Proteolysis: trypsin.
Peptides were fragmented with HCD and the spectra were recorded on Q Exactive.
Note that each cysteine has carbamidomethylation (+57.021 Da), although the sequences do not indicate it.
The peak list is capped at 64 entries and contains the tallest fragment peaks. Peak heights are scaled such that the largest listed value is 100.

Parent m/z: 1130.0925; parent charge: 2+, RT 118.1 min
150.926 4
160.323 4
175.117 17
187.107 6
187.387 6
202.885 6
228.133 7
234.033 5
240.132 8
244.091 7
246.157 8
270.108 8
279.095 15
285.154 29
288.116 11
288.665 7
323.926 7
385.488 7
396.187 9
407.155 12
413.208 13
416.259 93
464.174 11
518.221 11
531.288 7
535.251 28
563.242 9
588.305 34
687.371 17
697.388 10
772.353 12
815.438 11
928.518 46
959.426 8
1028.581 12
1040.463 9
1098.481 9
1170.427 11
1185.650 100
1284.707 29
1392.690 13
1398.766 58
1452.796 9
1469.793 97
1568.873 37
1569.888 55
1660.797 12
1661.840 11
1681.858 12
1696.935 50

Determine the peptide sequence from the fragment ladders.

A precursor at m/z 1130.0925 with charge 2+ means a neutral mass of 2258.170 Da.

The y ladder begins at 19.018 (water plus a proton) and is read from the C-terminus:
y1 175.117: +156.099 = R
y2 246.157: +71.040 = A
y4 416.259: +170.102 = a mass that would fit A + V, or G + L/I
y5 531.288: +115.029 = D
y6 588.305: +57.017 = G
y7 687.371: +99.066 = V
y8 815.438: +128.067 = Q
y9 928.518: +113.080 = L/I
y? 1185.650: +257.132 = a mass that would fit A + W, or E + K, or R + T
y? 1284.707: +99.057 = V
y? 1398.766: +114.059 = N
y? 1469.793: +71.027 = A
y? 1568.873: +99.080 = V
y? 1696.935: +128.062 = Q
From the last y ion up to MH+: 562.24 = an open gap

b ions: N-terminus first, starting mass one proton (1.007):
b2 279.095: +278.088 = a mass that would fit D + Y, or M + M(+15.99)
b3 407.155: +128.060 = Q
b4 464.174: +57.019 = G
b5 563.242: +99.068 = V

The steps fix [278.088]QGVQVANV[257.132]LQVGD[170.102]AR, where a mass stands for residues that they leave open. Any L could be I.

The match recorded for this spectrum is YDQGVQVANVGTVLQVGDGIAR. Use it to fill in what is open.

278.088 = YD (calculated 278.090)
257.132 = GTV (calculated 257.138)
170.102 = GI (calculated 170.106)
The whole peptide comes to 2258.166 Da, against 2258.170 measured.

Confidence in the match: 99%
Identified fragments: y1 (175.117), VQ internal (228.133), DQ internal (244.091), y2 (246.157), b2 (279.095), QGV internal (285.154), b3 (407.155), QGVQ internal (413.208), y4 (416.259), b4 (464.174), y5 (531.288), a5 (535.251), b5 (563.242), y6 (588.305), y7 (687.371), b7-H2O (772.353), y8 (815.438), y9 (928.518), y12 (1185.650), y13 (1284.707), y14 (1398.766), y15-NH3 (1452.796), y15 (1469.793), y16 (1568.873), y16 isotope (1569.888), y17 (1696.935)